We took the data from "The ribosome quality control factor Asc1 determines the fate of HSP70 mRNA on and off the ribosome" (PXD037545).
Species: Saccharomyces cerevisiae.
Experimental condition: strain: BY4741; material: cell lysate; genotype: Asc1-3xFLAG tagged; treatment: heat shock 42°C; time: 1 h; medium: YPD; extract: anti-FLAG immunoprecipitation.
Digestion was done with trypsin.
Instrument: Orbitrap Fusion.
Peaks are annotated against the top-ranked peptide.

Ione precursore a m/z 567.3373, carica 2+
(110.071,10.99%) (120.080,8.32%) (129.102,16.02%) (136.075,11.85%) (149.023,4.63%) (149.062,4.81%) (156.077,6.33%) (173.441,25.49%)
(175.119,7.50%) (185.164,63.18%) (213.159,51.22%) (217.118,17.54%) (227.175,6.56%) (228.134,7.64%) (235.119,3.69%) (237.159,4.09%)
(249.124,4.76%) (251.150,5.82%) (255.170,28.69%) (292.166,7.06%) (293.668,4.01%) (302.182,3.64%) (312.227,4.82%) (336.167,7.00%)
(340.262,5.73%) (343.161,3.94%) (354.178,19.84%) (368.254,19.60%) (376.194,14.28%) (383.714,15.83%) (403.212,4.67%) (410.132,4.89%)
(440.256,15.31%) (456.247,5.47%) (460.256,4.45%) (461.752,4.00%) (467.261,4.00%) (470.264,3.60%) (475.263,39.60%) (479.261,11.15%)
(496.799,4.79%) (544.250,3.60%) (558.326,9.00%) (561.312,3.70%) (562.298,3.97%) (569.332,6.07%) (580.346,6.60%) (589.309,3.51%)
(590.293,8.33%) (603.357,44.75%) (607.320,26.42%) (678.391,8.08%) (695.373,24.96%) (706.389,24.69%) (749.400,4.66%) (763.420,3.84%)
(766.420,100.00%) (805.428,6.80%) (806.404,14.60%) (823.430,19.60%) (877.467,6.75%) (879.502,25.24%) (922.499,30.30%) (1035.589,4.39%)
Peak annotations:
| m/z | ion |
|---|---|
| 175.12 | y1 +R |
| 376.19 | y3 +SN |
| 475.26 | y4 +V |
| 603.36 | y5 +K |
| 302.18 | y5^2+ |
| 766.42 | y6 +Y |
| 383.71 | y6^2+ |
| 879.50 | y7 +I |
| 440.26 | y7^2+ |
| 496.80 | y8^2+ +L |
| 255.17 | b2 +(fo)-LL |
| 368.25 | b3 +I |
| 293.67 | y5-17^2+ |
| 749.40 | y6-17 |
| 237.16 | b2-18 |
| 227.18 | a2 |
| 340.26 | a3 |
| 558.33 | p-18^2+ |
| 292.17 | int YK |
| 136.08 | Imm-Y |
Candidate sequences:
  (fo)-LLIYKVSNR (good)
Mods: formylation on the N-terminus
Chemical formula: C52H88N14O14
Calculated monoisotopic mass: 1132.6604 Da
Precursor error: -0.3 ppm
Backbone bonds with an ion: 7 of 8